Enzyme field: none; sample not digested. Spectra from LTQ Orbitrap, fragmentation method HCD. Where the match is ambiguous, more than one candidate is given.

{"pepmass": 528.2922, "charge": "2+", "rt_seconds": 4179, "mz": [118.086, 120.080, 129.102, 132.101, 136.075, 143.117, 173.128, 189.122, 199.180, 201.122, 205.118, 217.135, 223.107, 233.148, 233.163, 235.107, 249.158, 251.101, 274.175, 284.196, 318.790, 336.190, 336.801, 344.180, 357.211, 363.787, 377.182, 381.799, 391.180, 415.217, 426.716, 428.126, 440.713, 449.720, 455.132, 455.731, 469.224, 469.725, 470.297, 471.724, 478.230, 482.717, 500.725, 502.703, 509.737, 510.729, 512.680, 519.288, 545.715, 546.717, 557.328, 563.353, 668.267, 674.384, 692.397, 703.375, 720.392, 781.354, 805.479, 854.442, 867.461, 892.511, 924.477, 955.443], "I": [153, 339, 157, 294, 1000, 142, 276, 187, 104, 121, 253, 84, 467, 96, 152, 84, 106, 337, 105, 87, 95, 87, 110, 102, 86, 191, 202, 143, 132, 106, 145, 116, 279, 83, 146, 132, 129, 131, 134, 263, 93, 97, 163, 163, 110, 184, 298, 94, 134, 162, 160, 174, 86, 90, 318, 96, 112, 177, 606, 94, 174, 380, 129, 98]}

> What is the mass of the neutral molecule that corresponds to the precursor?
1054.570 Da, from (m/z − 1.00728) × 2.

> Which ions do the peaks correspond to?
mz,ion
136.08,immonium Y
805.48,y7
223.11,a2
892.51,y8
120.08,immonium F
251.10,b2
692.40,y6
132.10,y1
173.13,internal SL-28
189.12,y2
563.35,y5
867.46,b7
470.30,internal LEKV
924.48,b8
201.12,internal SL
720.39,b6
703.38,b6-17
519.29,p-18^2
674.38,y6-18
336.19,y3
357.21,internal EKV

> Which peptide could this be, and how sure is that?
YSLEKVFGI 99%

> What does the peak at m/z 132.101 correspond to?
m/z 132.101: y1, the last residue (I), charge 1+.

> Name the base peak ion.
m/z 136.075 is labelled immonium Y, which refers to the immonium ion of tyrosine.